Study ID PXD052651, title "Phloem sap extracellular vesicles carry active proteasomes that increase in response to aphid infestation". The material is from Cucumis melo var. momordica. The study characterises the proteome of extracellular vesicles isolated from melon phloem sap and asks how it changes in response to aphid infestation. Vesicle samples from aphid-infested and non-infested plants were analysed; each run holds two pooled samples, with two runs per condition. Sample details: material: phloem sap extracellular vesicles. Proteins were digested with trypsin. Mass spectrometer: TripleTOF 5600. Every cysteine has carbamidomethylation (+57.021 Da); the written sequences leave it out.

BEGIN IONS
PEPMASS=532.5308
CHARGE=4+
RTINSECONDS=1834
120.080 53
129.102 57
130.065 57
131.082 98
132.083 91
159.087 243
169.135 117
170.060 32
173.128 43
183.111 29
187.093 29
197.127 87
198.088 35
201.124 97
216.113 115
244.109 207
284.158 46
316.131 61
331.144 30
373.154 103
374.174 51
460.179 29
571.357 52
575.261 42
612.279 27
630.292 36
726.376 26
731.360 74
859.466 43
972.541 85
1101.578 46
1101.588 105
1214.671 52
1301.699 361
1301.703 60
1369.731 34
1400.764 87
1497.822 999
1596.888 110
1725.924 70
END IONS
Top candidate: ASGWEVPVSIELKRPNGCK
Confidence in the match: 99%
Other candidates: n/a
Mods: only the fixed ones
Molecular formula: C93H151N27O28S
Calculated mass: 2126.0943 Da
Precursor mass error: -0.1 ppm
Share of listed intensity explained: 77%
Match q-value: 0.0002
Protein: Protein PHLOEM PROTEIN 2-LIKE A1-like (E5676_scaffold13G002890, A0A5D3C6S9)
Protein's organism: Cucumis melo
Order not shown by the fragments: A1-W4, P15-K19
Interpreted peaks: 575.261 [y5], 731.360 [y6 +R], 859.466 [y7 +K], 972.541 [y8 +L], 1101.588 [y9 +E], 1214.671 [y10 +I], 1301.699 [y11 +S], 1400.764 [y12 +V], 1497.822 [y13 +P], 1596.888 [y14 +V], 1725.924 [y15 +E], 630.292 [b6], 129.102 [y1-H2O], 198.088 [b3-H2O], 612.279 [b6-H2O], 131.082 [a2], 169.135 [int(VP-CO)], 173.128 [int(SI-CO)], 183.111 [int(SI-H2O)], 197.127 [int(VP)], 201.124 [int(SI)], 216.113 [int(GW-CO)], 244.109 [int(GW)], 284.158 [int(PVS)], 316.131 [int(WE)]